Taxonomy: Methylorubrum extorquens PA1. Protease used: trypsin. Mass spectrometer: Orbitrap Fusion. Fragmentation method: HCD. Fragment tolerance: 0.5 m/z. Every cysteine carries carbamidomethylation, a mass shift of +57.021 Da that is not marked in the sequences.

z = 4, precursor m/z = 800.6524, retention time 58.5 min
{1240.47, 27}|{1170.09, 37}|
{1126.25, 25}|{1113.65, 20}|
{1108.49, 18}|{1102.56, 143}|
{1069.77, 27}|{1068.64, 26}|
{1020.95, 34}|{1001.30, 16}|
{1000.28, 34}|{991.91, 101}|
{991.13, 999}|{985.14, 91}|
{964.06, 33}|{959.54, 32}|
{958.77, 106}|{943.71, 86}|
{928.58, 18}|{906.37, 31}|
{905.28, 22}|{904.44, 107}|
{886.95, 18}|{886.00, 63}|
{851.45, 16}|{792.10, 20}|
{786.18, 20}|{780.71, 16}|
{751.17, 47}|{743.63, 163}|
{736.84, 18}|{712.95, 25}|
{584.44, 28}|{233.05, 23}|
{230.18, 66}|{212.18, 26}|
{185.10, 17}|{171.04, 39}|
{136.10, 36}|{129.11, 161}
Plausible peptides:
* TKPYGSSLDDHLDAEVAREPSLADTAATIR - fairly confident
PTMs: none; Calculated mass: 3198.5793 Da; Matched intensity: 56%; Bonds covered: 8 of 29; Protein match: Fructose-1,6-bisphosphatase class 1 (fbp, A9W1C8); Taxon: Methylorubrum extorquens; Order not fixed by the main ion series: T1-K2, G5-S7, L8-D10, A14-R30
Explained peaks:
mz,ion
136.10,Y immonium
212.18,b2-H2O
230.18,b2
712.95,y20 3+
886.00,y17 2+
904.44,y26 3+
943.71,y18 2+
958.77,y27 3+
991.13,y28 3+
1000.28,y19 2+
1068.64,y20 2+
1240.47,y23 2+